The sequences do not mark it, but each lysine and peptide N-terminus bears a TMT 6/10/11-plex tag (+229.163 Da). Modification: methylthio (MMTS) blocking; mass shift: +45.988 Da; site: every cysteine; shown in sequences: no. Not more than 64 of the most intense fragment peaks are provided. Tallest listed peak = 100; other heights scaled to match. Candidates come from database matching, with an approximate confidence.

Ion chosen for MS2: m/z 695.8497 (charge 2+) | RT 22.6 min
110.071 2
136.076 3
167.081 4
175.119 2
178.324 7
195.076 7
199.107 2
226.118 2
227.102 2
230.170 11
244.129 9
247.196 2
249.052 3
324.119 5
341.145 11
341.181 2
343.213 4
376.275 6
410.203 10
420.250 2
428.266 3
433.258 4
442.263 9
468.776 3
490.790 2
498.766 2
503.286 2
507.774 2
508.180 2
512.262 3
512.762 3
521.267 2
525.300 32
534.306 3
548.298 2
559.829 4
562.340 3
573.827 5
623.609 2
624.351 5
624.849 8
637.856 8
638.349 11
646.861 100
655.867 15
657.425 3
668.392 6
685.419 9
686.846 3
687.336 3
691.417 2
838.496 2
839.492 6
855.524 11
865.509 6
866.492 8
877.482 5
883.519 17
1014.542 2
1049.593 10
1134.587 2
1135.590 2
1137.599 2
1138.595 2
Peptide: VRAEPTPS[Phospho]PQ (prob. 0.99)
Modified residues: phosphorylation on S8
Calculated monoisotopic mass: 1389.6856 Da
Explained intensity: 62%
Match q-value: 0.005
Precursor neutral mass: 1389.685 Da
Cleavage: one end was not made by the enzyme
Order not fixed by the main ion series: V1-E4, P5-T6, P9-Q10
Fragment matches: 244.129: y2, 508.180: y4, 685.419: b4, 883.519: b6, 442.263: b6^2, 490.790: b7^2, 226.118: y2-18, 227.102: y2-17, 410.203: y4-98, 668.392: b4-17, 865.509: b6-18, 866.492: b6-17, 433.258: b6-18^2, 1049.593: b8-98, 525.300: b8-98^2, 573.827: b9-98^2, 657.425: a4, 855.524: a6, 646.861: precursor-98^2, 686.846: precursor-18^2, 687.336: precursor-17^2, 199.107: PT internal, 230.170: tag ion

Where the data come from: Species of origin: Mus musculus. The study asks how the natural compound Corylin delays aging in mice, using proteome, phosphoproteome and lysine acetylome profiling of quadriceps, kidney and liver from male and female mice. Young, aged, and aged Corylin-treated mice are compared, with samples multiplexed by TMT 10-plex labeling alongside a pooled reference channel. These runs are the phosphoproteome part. Sample conditions: strain: C57BL/6J; material: quadriceps muscle; extract: TiO2 phosphopeptide enrichment (acetyl-lysine flow-through); sex: female; mixed groups: young, aged, aged + Corylin, pooled reference. Protease for the digest: trypsin. MS/MS acquired on Orbitrap Fusion Lumos.